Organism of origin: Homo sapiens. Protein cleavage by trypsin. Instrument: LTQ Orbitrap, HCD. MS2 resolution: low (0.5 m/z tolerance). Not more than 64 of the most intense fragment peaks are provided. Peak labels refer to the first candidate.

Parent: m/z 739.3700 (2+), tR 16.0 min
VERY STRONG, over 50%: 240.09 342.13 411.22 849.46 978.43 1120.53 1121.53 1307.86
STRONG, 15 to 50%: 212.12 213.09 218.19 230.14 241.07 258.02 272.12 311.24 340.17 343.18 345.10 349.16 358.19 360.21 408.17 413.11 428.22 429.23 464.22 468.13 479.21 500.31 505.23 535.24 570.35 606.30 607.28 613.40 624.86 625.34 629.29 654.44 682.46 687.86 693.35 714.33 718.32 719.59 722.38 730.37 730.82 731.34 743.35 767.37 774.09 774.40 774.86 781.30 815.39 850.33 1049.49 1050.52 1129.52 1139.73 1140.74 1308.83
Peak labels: 212.12 = b3-H2O+; 218.19 = y2+; 230.14 = b3+; 340.17 = b4-H2O+; 349.16 = y3+; 358.19 = b4+; 411.22 = b5-H2O+; 429.23 = b5+; 464.22 = y4+; 500.31 = b6+; 535.24 = y5+; 606.30 = y6+; 624.86 = y13++; 629.29 = b7+; 693.35 = y7+; 730.37 = p-H2O++; 767.37 = b9-H2O+; 774.40 = y8-H2O+; 849.46 = y9+; 850.33 = y9+ M+1; 978.43 = y10+; 1049.49 = y11+; 1050.52 = y11+ M+1; 1120.53 = y12+; 1121.53 = y12+ M+1; 1129.52 = b13+
Sequences that fit:
- AGTKAAEGVSAADMAK (0.99)
Mass error: +0.8 ppm
Bonds covered: 11 of 15
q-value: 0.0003
From protein: RNA-binding protein 28 (RBM28, Q9NW13)
Position in protein: 450-465
Residues the ladder does not order: A1-T3, G8-V9, A15-K16